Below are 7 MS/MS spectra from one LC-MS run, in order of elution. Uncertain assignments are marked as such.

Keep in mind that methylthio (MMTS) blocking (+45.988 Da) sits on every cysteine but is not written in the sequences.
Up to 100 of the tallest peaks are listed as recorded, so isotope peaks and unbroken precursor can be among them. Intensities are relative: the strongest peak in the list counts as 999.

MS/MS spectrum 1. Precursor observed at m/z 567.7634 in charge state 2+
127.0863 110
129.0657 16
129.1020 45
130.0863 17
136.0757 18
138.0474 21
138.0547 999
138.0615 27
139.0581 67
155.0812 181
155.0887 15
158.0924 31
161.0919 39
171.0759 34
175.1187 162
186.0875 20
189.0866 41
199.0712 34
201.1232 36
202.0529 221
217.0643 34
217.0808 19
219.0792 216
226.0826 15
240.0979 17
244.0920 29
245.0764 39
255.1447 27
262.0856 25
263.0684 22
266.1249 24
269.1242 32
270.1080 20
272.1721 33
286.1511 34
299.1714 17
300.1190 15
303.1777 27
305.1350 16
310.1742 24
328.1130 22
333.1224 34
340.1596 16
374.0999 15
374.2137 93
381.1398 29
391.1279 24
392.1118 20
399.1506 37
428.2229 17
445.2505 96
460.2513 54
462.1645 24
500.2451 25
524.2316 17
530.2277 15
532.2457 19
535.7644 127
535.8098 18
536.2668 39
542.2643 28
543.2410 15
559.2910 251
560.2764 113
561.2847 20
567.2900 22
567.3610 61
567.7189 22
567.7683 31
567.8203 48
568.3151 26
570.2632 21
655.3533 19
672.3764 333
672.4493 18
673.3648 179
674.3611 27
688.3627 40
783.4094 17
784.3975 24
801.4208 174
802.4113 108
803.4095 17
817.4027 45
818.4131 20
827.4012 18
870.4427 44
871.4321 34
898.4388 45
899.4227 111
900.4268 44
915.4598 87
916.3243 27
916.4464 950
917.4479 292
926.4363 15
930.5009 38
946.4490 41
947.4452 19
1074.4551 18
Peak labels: 175.1187 (y1 +R); 303.1777 (y2 +Q); 374.2137 (y3 +A); 445.2505 (y4 +A); 560.2764 (y5 +N(+0.98)); 673.3648 (y6 +I); 802.4113 (y7 +E); 916.4464 (y8 +N); 532.2457 (y9 2+ +M(+15.99)); 219.0792 (b2 +AM(+15.99)); 333.1224 (b3 +N); 462.1645 (b4 +E); 158.0924 (y1-NH3); 286.1511 (y2-NH3); 428.2229 (y4-NH3); 784.3975 (y7-H2O); 898.4388 (y8-H2O); 899.4227 (y8-NH3); 500.2451 (y9-CH4SO 2+); 155.0812 (b2-CH4SO); 269.1242 (b3-CH4SO); 535.7644 (precursor-CH4SO 2+); 391.1279 (int(M(+15.99)NE)); 536.2668 (precursor-CH4SO 2+ 13C); 561.2847 (y5 13C); 803.4095 (y7 13C); 900.4268 (y8-NH3 13C); 917.4479 (y8 13C)
Likeliest peptide: AM(+15.99)NEIN(+0.98)AAQR
Certainty: 70%
Not ruled out: AM(+15.99)N(+0.98)EINAAQR, probability 25%

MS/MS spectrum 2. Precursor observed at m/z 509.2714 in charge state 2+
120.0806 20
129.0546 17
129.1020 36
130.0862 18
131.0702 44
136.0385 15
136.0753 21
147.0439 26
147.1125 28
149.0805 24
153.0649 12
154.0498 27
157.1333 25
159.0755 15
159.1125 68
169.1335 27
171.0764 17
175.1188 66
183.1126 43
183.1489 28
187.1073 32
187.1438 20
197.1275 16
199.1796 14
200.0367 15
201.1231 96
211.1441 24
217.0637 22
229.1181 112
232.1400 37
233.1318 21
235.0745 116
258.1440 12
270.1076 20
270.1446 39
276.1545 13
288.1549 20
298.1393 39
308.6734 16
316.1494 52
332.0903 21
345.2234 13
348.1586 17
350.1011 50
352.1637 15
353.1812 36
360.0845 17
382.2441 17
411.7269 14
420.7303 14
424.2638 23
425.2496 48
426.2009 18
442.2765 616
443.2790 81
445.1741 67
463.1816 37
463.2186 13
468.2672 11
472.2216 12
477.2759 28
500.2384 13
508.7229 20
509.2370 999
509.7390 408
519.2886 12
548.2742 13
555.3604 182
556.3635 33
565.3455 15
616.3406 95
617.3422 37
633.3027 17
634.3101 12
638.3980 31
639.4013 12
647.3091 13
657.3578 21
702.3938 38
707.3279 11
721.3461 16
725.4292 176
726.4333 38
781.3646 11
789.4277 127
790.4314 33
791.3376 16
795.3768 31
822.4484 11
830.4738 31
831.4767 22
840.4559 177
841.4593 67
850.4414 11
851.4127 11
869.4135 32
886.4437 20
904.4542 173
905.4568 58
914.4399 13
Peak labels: 175.1188 (y1 +R); 232.1400 (y2 +G); 345.2234 (y3 +I); 442.2765 (y4 +P); 555.3604 (y5 +I); 702.3938 (y6 +M(+15.99)); 789.4277 (y7 +S); 904.4542 (y8 +D); 229.1181 (b2 +ID); 316.1494 (b3 +S); 463.1816 (b4 +M(+15.99)); 424.2638 (y4-H2O); 425.2496 (y4-NH3); 638.3980 (y6-CH4SO); 725.4292 (y7-CH4SO); 840.4559 (y8-CH4SO); 886.4437 (y8-H2O); 298.1393 (b3-H2O); 445.1741 (b4-H2O); 201.1231 (a2); 288.1549 (a3); 477.2759 (precursor-CH4SO 2+); 183.1489 (int(IP-CO)); 211.1441 (int(IP)); 217.0637 (int(SM(+15.99)-H2O)); 235.0745 (int(SM(+15.99))); 332.0903 (int(DSM(+15.99)-H2O)); 348.1586 (int(SM(+15.99)I)); 350.1011 (int(DSM(+15.99))); 443.2790 (y4 13C); 556.3635 (y5 13C); 639.4013 (y6-CH4SO 13C); 726.4333 (y7-CH4SO 13C); 790.4314 (y7 13C); 841.4593 (y8-CH4SO 13C); 905.4568 (y8 13C)
Likeliest peptide: IDSM(+15.99)IPIGR
Certainty: 99%

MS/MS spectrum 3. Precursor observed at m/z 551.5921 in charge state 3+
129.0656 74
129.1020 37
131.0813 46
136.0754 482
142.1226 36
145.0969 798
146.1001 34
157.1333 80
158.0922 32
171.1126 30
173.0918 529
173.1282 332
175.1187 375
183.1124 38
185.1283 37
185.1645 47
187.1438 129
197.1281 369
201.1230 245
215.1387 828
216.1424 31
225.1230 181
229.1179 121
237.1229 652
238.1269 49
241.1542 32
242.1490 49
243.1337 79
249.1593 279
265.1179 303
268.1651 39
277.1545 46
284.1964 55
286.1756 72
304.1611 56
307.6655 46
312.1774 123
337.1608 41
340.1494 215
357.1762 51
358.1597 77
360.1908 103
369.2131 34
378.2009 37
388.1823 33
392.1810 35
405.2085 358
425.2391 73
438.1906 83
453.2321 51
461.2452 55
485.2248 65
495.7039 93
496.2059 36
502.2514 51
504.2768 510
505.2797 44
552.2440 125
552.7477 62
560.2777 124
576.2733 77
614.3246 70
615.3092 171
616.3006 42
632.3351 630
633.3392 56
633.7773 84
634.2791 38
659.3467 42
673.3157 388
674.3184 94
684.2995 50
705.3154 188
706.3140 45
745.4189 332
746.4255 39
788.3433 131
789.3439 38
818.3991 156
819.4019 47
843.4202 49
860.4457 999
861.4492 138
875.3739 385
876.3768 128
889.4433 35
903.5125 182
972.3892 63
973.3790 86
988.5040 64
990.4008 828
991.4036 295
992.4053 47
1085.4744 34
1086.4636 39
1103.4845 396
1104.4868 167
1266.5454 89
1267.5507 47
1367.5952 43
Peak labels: 175.1187 (y1 +R); 312.1774 (y2 +H); 502.2514 (y3 +W(+3.99)); 673.3157 (y5 +GN); 337.1608 (y5 2+); 788.3433 (y6 +D); 875.3739 (y7 +S); 438.1906 (y7 2+); 990.4008 (y8 +D); 495.7039 (y8 2+); 1103.4845 (y9 +I); 1266.5454 (y10 +Y); 633.7773 (y10 2+); 1367.5952 (y11 +T); 684.2995 (y11 2+); 173.0918 (b2 +TA); 286.1756 (b3 +I); 158.0922 (y1-NH3); 485.2248 (y3-NH3); 972.3892 (y8-H2O); 973.3790 (y8-NH3); 1085.4744 (y9-H2O); 1086.4636 (y9-NH3); 268.1651 (b3-H2O); 369.2131 (b4-H2O); 145.0969 (a2); 360.1908 (int(ITY-H2O)); 378.2009 (int(ITY)); 392.1810 (int(YID)); 136.0754 (immonium Y); 146.1001 (a2 13C); 496.2059 (y8 2+ 13C); 634.2791 (y10 2+ 13C); 674.3184 (y5 13C); 789.3439 (y6 13C); 876.3768 (y7 13C); 991.4036 (y8 13C); 992.4053 (y8 13C2); 1104.4868 (y9 13C); 1267.5507 (y10 13C)
Likeliest peptide: TAITYIDSDGNW(+3.99)HR
Certainty: 90%

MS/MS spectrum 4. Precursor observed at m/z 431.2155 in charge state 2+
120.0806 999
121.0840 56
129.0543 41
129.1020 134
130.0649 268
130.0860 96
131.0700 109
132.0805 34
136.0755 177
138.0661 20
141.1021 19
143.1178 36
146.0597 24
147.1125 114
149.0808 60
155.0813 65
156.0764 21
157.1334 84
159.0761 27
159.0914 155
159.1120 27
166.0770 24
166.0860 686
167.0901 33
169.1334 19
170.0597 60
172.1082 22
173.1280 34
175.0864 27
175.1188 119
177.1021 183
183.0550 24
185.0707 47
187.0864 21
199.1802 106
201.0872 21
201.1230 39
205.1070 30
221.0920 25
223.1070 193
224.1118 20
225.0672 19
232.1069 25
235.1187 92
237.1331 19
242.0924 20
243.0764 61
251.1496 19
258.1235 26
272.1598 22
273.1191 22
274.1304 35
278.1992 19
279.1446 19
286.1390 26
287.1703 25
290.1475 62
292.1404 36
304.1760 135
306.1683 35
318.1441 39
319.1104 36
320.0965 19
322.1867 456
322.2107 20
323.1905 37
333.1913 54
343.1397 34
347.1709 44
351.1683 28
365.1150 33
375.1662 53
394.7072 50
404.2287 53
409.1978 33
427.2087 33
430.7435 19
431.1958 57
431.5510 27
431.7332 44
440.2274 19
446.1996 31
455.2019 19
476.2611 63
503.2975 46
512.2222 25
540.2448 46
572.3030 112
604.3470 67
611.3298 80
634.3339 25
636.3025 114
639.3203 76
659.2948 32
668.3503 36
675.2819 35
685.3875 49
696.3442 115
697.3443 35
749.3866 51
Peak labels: 166.0860 (y1 +F); 223.1070 (y2 +G); 540.2448 (y5 +PGY); 322.1867 (b3 +AIH); 476.2611 (b5 +PG); 639.3203 (b6 +Y); 696.3442 (b7 +G); 304.1760 (b3-H2O); 157.1334 (a2); 611.3298 (a6); 668.3503 (a7); 155.0813 (int(PG)); 221.0920 (int(GY)); 235.1187 (int(HP)); 251.1496 (int(IH)); 292.1404 (int(HPG)); 318.1441 (int(PGY)); 375.1662 (int(PGYG)); 455.2019 (int(HPGY)); 120.0806 (immonium F); 136.0755 (immonium Y); 121.0840 (immonium F 13C); 167.0901 (y1 13C); 224.1118 (y2 13C); 323.1905 (b3 13C); 697.3443 (b7 13C)
Likeliest peptide: AIHPGYGF
Certainty: 90%

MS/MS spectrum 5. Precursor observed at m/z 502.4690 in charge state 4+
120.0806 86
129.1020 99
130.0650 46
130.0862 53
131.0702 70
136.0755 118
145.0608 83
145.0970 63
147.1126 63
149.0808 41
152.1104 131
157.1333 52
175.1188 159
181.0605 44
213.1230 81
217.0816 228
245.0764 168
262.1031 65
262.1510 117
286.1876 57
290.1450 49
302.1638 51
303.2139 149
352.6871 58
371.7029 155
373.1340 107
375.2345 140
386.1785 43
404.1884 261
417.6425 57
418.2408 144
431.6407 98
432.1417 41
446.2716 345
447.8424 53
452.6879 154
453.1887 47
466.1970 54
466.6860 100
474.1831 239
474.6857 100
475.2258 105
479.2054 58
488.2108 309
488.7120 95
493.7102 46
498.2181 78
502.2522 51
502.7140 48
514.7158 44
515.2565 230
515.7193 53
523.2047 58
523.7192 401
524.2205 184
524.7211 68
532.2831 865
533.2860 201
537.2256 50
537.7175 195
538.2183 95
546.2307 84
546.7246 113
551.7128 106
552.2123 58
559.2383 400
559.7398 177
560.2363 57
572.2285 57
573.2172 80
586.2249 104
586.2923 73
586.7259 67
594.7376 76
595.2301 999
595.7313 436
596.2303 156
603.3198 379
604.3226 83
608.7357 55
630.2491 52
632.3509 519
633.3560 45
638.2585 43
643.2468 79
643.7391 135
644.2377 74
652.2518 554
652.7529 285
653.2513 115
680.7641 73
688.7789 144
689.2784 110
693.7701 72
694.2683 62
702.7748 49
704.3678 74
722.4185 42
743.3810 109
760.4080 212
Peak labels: none
Likeliest peptide: not identified

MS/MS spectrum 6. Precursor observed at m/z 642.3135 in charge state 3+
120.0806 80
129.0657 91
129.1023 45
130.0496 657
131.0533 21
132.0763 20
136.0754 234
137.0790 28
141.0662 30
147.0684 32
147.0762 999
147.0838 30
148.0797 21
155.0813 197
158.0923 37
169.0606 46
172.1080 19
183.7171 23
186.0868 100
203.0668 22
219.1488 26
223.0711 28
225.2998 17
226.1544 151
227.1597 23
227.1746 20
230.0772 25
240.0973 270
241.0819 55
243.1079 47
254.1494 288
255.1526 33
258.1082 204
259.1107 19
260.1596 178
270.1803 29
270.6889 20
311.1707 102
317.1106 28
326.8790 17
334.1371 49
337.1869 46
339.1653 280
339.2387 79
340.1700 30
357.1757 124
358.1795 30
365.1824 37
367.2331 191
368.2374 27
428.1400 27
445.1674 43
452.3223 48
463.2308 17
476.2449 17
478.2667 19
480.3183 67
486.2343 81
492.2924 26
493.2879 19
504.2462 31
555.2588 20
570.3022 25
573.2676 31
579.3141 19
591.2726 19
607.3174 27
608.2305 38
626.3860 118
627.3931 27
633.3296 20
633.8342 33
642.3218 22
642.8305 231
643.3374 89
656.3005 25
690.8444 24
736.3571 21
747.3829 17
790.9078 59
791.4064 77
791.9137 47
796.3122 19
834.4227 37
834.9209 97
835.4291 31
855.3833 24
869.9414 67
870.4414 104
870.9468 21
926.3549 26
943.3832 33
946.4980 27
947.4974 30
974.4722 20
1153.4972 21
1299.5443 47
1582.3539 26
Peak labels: 147.0762 (y1 +Q); 260.1596 (y2 +I); 626.3860 (y6); 258.1082 (b2 +EQ); 357.1757 (b3 +V); 504.2462 (b4 +F); 591.2726 (b5 +S); 855.3833 (b7 +TY); 1299.5443 (b11); 129.0657 (y1-H2O); 130.0496 (y1-NH3); 240.0973 (b2-H2O); 241.0819 (b2-NH3); 339.1653 (b3-H2O); 486.2343 (b4-H2O); 573.2676 (b5-H2O); 155.0813 (int(PG)); 203.0668 (int(SD)); 227.1746 (int(LI)); 230.0772 (int(DN)); 243.1079 (int(NQ)); 254.1494 (int(PGV)); 270.1803 (int(GVL)); 317.1106 (int(SDN)); 367.2331 (int(PGVL)); 445.1674 (int(SDNQ)); 480.3183 (int(PGVLI)); 120.0806 (immonium F); 136.0754 (immonium Y); 131.0533 (y1-NH3 13C); 137.0790 (immonium Y 13C); 148.0797 (y1 13C); 255.1526 (int(PGV) 13C); 259.1107 (b2 13C); 340.1700 (b3-H2O 13C); 358.1795 (b3 13C); 368.2374 (int(PGVL) 13C); 627.3931 (y6 13C)
Likeliest peptide: EQVFSTYSDNQPGVLIQ
Certainty: 99%

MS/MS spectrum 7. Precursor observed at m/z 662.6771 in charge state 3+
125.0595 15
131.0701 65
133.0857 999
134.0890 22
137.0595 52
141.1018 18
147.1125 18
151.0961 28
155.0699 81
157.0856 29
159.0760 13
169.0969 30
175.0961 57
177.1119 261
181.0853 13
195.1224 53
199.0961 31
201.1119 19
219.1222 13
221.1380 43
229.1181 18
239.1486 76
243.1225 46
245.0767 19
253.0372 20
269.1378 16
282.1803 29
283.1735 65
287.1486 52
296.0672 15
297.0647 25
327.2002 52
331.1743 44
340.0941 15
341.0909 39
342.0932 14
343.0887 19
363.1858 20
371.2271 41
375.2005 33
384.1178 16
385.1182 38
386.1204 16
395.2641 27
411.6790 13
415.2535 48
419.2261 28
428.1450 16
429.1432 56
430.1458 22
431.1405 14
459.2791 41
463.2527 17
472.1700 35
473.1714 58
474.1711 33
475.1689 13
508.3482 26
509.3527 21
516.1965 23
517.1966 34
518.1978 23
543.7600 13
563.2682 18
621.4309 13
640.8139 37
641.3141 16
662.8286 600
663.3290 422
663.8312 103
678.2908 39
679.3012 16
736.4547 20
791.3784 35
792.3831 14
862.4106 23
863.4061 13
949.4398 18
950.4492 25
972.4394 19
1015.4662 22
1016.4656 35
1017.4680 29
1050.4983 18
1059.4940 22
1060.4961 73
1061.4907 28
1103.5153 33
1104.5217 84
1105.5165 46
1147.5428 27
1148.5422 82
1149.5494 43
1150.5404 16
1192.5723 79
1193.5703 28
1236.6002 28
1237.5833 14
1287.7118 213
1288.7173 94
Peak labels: 147.1125 (y1 +K); 363.1858 (y3 +SE); 563.2682 (y5 +AE); 678.2908 (y6 +D); 791.3784 (y7 +L); 862.4106 (y8 +A); 949.4398 (y9 +S); 1050.4983 (y10 +T); 169.0969 (b2 +PA); 282.1803 (b3 +I); 395.2641 (b4 +L); 508.3482 (b5 +L); 621.4309 (b6 +L); 736.4547 (b7 +D); 1103.5153 (y11-H2O); 141.1018 (a2); 792.3831 (y7 13C)
Likeliest peptide: PAILLLDEATSALDAESEK
Certainty: 90%

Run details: Material from Marchantia polymorpha was analysed. Digest: trypsin. Instrument = Orbitrap Exploris 480; fragmentation = HCD.